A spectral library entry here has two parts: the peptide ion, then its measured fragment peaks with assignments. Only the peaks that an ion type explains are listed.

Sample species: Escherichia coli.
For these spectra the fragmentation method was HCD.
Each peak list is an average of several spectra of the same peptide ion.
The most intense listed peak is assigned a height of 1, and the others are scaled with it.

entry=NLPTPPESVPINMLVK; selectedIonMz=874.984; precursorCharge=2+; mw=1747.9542
m/e | intensity | annotation
---: | ---: | ---:
102.055 | 0.093 | immonium E
104.053 | 0.163 | immonium M
129.102 | 1.000 | y1-H2O
130.087 | 0.287 | y1-NH3
147.113 | 0.584 | y1
200.140 | 0.817 | a2
228.135 | 0.322 | b2
246.181 | 0.165 | y2
314.135 | 0.102 | PES internal
324.155 | 0.100 | PPE internal
325.187 | 0.385 | b3
359.266 | 0.076 | y3
411.189 | 0.145 | PPES internal
456.229 | 0.218 | PINM internal
569.314 | 0.204 | PINML internal
604.350 | 0.081 | y5
613.841 | 0.076 | y11(2+)
662.374 | 0.401 | y12(2+)
814.488 | 0.640 | y7
1000.595 | 0.122 | y9
1226.696 | 0.197 | y11
1323.742 | 0.168 | y12
Conf.: very strong, 99%

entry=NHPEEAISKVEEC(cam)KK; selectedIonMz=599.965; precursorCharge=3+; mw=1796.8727
m/e | intensity | annotation
---: | ---: | ---:
110.072 | 0.822 | immonium H
129.102 | 1.000 | y1-H2O
130.087 | 0.154 | y1-NH3
147.113 | 0.227 | y1
199.108 | 0.107 | PE-CO internal
207.125 | 0.051 | HP-CO internal
216.135 | 0.155 | SK internal
224.115 | 0.174 | a2
227.103 | 0.166 | PE internal
235.083 | 0.724 | b2-NH3
235.119 | 0.318 | HP internal
252.109 | 0.851 | b2
275.208 | 0.056 | y2
289.133 | 0.091 | C(cam)K internal
356.146 | 0.137 | PEE internal
427.183 | 0.239 | PEEA internal
435.239 | 0.086 | y3
478.206 | 0.066 | b4
504.264 | 0.052 | y8(2+)
540.267 | 0.067 | PEEAI internal
564.282 | 0.059 | y4
607.248 | 0.058 | b5
660.847 | 0.052 | y11(2+)
661.259 | 0.052 | b6-NH3
675.314 | 0.056 | y5-H2O
678.284 | 0.160 | b6
693.325 | 0.172 | y5
773.894 | 0.506 | y13(2+)
791.370 | 0.114 | b7
792.392 | 0.225 | y6
920.489 | 0.094 | y7
1007.520 | 0.204 | y8
1191.647 | 0.053 | y10
Conf.: very strong, 99%